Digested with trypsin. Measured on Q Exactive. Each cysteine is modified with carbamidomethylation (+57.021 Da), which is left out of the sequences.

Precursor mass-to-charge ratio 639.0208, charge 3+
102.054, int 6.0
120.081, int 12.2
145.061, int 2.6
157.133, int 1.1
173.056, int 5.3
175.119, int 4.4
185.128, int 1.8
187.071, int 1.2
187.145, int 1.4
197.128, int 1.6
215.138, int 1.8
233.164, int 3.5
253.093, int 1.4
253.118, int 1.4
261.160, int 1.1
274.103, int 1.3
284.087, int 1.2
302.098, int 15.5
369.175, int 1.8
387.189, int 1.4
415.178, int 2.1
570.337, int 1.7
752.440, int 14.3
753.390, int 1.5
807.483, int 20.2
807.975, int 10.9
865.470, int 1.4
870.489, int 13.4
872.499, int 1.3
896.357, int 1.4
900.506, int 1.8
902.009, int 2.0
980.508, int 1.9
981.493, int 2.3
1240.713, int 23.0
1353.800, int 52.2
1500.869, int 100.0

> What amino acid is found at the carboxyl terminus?
It is arginine (R).

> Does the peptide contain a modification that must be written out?
Yes. Mods: deamidation on N1.

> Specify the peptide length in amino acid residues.
A total of 17 residues.

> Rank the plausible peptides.
N(+0.98)GEIFITLRPLSPLGMR [0.98]

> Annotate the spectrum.
102.054: immonium E, 120.081: immonium F, 145.061: a2, 173.056: b2, 175.119: y1, 187.071: internal-GE, 187.145: internal-IT-CO, 197.128: internal-IT-H2O, 215.138: internal-IT, 233.164: internal-IF-CO, 261.160: internal-IF, 274.103: a3, 284.087: b3-H2O, 302.098: b3, 387.189: a4, 415.178: b4, 570.337: y10++, 807.483: y14++, 870.489: y8, 900.506: y16++, 1240.713: y11, 1353.800: y12, 1500.869: y13